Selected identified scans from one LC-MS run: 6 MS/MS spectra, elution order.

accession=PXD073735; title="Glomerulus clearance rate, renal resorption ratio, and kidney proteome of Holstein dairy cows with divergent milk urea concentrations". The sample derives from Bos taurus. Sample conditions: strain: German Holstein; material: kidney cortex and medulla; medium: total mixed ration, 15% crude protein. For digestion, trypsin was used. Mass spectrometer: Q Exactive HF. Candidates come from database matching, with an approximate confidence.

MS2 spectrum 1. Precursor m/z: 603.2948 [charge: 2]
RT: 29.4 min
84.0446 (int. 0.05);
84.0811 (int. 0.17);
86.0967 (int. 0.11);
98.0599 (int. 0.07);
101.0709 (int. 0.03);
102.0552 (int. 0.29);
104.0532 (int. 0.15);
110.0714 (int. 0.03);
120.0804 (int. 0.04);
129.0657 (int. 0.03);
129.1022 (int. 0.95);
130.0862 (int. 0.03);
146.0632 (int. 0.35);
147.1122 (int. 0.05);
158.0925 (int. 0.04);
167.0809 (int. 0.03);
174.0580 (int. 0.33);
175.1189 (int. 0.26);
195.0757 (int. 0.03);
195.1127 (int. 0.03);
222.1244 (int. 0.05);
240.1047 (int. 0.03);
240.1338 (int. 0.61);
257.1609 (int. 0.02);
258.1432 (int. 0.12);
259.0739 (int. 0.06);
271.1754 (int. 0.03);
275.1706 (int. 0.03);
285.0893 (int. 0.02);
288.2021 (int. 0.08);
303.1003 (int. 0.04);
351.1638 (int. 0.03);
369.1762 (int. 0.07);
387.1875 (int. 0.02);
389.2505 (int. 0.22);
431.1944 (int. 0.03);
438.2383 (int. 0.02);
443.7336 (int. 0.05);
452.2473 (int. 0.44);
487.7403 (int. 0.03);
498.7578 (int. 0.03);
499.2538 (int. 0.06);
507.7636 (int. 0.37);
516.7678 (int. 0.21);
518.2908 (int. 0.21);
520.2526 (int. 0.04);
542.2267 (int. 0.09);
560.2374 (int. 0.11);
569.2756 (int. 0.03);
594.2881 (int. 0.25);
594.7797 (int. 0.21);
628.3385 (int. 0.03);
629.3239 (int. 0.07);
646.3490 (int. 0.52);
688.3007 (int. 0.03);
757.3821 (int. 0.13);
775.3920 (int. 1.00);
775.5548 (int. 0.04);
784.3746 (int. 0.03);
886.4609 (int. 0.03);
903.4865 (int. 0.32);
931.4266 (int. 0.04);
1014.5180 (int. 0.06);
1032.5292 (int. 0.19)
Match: [Acetyl]-MEKEQETLR
Conf.: confident, 99%
Mods: acetylation on the N-terminus
Explained intensity: 80%
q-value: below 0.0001
Measured neutral mass: 1204.575 Da
Annotation:
84.04,imm. E-H2O
84.08,imm. K-NH3
86.10,imm. L/I
101.07,imm. Q
102.06,imm. E
104.05,imm. M
146.06,a1
158.09,y1-NH3
174.06,b1
175.12,y1
240.13,internal EK-H2O
258.14,internal EK
271.18,y2-NH3
285.09,b2-H2O
288.20,y2
303.10,b2
369.18,internal EKE-H2O
387.19,internal EKE
389.25,y3
431.19,b3
443.73,y7-NH3²⁺
452.25,y7²⁺
507.76,y8-H2O²⁺
516.77,y8²⁺
518.29,y4
542.23,b4-H2O
560.24,b4
594.29,precursor-H2O²⁺
594.78,precursor-NH3²⁺
628.34,y5-H2O
629.32,y5-NH3
646.35,y5
688.30,b5
757.38,y6-H2O
775.39,y6
886.46,y7-NH3
903.49,y7
1014.52,y8-H2O
1032.53,y8

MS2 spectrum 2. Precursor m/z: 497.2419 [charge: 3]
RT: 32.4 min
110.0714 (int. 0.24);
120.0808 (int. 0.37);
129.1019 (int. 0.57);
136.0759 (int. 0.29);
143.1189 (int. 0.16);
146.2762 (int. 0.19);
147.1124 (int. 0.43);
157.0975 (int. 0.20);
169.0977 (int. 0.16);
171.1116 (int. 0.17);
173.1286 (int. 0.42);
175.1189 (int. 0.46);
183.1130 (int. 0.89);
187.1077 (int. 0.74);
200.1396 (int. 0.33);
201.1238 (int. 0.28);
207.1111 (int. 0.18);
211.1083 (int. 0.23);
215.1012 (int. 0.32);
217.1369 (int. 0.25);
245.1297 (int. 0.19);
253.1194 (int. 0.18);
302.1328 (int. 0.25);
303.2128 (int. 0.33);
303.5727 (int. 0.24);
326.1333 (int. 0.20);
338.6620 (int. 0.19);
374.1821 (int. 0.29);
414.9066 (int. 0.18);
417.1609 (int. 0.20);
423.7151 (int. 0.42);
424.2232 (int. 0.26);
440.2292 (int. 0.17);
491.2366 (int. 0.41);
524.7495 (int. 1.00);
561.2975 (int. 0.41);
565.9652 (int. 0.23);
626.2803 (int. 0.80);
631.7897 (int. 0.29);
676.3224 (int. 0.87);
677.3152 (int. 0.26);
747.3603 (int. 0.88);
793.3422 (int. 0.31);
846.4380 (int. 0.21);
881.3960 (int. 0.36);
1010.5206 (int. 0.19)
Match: QVDVSDVADEEKR
Conf.: confident, 99%
Mods: none
Explained intensity: 59%
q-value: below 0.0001
Measured neutral mass: 1488.704 Da
Annotation:
143.12,internal VA-CO
169.10,internal VS-H2O
171.11,internal VA
175.12,y1
187.11,internal VS
200.14,a2
211.11,b2-NH3
215.10,internal VD
302.13,internal DVS
303.21,y2
326.13,b3-NH3
338.66,y5²⁺
374.18,y6²⁺
417.16,internal DVSD
423.72,y7²⁺
424.22,b4-H2O
491.24,precursor-H2O³⁺
524.75,y9²⁺
561.30,y4
626.28,b6-H2O
631.79,y11²⁺
676.32,y5
747.36,y6
846.44,y7

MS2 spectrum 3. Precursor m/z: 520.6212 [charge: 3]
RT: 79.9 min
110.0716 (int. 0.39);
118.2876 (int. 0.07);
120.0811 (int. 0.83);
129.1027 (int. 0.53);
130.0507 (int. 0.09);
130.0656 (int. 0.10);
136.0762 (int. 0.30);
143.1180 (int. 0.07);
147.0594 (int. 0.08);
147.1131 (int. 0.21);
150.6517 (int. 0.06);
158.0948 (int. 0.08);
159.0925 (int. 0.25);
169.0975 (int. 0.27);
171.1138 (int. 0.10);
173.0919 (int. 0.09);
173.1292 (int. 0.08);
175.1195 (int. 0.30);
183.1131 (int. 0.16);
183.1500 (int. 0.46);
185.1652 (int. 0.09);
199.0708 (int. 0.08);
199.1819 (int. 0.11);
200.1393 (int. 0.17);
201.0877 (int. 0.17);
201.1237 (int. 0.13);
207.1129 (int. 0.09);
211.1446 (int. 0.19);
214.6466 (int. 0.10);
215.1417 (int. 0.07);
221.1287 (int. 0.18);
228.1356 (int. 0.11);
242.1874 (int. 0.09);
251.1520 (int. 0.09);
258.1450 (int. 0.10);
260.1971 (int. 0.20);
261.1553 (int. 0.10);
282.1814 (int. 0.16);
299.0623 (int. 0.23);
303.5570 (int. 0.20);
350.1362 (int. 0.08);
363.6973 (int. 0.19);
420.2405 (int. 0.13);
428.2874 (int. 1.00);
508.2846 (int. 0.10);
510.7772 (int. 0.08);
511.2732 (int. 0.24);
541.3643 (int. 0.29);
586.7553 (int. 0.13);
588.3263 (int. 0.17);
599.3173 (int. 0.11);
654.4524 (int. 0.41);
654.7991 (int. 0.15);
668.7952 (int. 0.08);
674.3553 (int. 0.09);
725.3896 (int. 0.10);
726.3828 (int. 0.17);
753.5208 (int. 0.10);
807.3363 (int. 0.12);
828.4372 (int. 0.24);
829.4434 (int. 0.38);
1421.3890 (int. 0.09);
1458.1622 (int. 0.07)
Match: FGLEGC[Propionamide]EVLIPALK
Conf.: fairly confident, 90%
Mods: propionamide on C6
Explained intensity: 34%
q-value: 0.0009
Measured neutral mass: 1558.842 Da
Annotation:
120.08,imm. F
129.10,y1-H2O
147.11,y1
214.65,y4²⁺
242.19,y2-H2O
260.20,y2
282.18,internal IPA
428.29,y4
541.36,y5
654.45,y6
753.52,y7
807.34,b7

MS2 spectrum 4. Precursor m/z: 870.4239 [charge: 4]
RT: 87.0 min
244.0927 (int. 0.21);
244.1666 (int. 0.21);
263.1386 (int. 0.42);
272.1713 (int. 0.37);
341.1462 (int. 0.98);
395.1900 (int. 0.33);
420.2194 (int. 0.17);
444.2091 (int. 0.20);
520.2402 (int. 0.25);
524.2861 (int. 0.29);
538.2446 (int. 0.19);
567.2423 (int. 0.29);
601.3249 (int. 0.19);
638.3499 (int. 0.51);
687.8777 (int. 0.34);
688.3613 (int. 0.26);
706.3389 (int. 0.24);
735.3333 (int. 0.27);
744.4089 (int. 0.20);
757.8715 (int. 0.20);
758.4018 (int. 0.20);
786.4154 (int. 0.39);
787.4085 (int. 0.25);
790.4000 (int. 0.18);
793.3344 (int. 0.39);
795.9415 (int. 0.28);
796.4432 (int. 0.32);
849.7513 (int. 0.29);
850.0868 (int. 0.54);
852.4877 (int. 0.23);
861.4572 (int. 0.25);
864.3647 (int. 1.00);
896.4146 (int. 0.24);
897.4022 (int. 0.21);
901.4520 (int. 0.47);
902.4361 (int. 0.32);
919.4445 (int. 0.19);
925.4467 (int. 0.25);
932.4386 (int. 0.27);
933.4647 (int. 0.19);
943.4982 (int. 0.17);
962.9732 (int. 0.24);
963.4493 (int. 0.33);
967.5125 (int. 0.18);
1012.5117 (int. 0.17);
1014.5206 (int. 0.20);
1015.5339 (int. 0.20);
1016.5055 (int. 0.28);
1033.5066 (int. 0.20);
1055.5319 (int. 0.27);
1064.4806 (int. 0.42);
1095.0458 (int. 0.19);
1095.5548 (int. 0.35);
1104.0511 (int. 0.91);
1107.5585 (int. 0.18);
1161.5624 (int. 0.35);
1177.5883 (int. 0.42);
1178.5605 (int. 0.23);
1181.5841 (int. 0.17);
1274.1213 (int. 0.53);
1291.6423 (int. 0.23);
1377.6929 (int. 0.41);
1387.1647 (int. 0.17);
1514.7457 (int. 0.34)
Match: YVTSSPAPEPQDPSVYFVHSILTVAEEDWSK
Conf.: confident, 99%
Mods: none
Explained intensity: 53%
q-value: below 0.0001
Measured neutral mass: 3477.666 Da
Annotation:
244.09,internal QD
263.14,b2
341.15,internal PQD
395.19,internal PAPE
420.22,y3
520.24,b5-H2O
538.24,b5
567.24,internal PEPQD
706.34,b7
757.87,y13²⁺
793.33,y6
849.75,y22³⁺
850.09,y22³⁺ iso1
864.36,y7
932.44,b9
963.45,y8
1055.53,y18²⁺
1064.48,y9
1095.05,y19-H2O²⁺
1095.55,y19-NH3²⁺
1104.05,y19²⁺
1161.56,y20²⁺
1177.59,y10
1274.12,y22²⁺
1377.69,y12
1387.16,y24²⁺
1514.75,y13

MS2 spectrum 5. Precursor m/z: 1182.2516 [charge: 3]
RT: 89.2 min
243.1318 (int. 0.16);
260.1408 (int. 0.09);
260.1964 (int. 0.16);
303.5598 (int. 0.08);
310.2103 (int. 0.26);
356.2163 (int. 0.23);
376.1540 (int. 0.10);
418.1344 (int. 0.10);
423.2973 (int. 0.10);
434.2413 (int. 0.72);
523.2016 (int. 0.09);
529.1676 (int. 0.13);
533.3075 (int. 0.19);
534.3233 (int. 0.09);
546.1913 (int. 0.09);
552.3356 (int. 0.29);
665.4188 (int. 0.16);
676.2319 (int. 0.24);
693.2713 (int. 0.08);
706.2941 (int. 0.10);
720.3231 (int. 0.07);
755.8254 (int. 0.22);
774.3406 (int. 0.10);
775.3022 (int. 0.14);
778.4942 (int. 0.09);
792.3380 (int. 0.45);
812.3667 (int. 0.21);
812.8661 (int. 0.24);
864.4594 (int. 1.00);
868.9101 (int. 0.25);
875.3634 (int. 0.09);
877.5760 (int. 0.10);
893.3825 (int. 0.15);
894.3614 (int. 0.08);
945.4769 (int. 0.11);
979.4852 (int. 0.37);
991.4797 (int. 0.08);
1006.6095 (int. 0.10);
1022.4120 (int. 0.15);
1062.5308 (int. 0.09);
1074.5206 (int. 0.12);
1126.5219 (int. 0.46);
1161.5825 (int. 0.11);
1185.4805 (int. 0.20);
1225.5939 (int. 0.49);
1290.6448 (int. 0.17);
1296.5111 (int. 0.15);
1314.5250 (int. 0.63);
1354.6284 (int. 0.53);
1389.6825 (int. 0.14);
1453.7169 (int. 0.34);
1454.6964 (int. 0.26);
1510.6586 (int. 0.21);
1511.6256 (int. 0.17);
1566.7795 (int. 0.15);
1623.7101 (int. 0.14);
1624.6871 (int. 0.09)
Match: QC[Propionamide]DQFVTEYEPVLIEILVEVM[Oxidation]DPSFVC[Propionamide]LK
Conf.: confident, 99%
Mods: propionamide on C2, oxidation on M21 and propionamide on C27
Explained intensity: 73%
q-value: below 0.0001
Measured neutral mass: 3543.733 Da
Annotation:
243.13,internal IE
260.20,y2
310.21,internal PVL
356.22,internal LIE
376.15,internal EVM[Oxidation]
418.13,b3
423.30,internal PVLI
434.24,y3
523.20,internal TEYE
529.17,b4-NH3
533.31,y4
546.19,b4
552.34,internal PVLIE
665.42,internal PVLIEI
676.23,b5-NH3
693.27,b5
775.30,b6-NH3
792.34,b6
864.46,y7
875.36,b7-H2O
893.38,b7
979.49,y8
1022.41,b8
1126.52,y9
1185.48,b9
1225.59,y10
1296.51,b10-H2O
1314.53,b10
1354.63,y11
1453.72,y12
1510.66,b12
1566.78,y13
1623.71,b13

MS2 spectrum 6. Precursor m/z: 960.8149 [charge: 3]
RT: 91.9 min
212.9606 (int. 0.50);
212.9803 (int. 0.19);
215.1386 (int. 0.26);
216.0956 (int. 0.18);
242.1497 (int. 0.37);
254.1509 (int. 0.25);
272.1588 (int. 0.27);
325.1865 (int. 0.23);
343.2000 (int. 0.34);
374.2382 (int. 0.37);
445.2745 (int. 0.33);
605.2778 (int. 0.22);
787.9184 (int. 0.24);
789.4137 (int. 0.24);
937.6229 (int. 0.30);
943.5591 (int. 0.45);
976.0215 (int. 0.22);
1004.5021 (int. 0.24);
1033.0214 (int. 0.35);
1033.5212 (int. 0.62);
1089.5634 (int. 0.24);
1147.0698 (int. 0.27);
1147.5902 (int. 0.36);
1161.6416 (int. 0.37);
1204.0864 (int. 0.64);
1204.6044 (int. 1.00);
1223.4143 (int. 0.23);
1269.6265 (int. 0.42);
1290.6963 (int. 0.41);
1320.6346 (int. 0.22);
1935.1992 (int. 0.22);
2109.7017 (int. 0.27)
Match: AGLTMNDIDVFEFHEAFSGQILANLK
Conf.: fairly confident, 90%
Mods: none
Explained intensity: 59%
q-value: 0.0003
Measured neutral mass: 2879.423 Da
Annotation:
215.14,internal LT
242.15,b3
254.15,internal GLT-H2O
272.16,internal GLT
325.19,b4-H2O
343.20,b4
374.24,y3
445.27,y4
787.92,y14²⁺
943.56,y9
1033.02,y18²⁺
1033.52,y18²⁺ iso1
1089.56,y19²⁺
1147.07,y20²⁺
1161.64,y11
1204.09,y21²⁺
1269.63,y22²⁺
1290.70,y12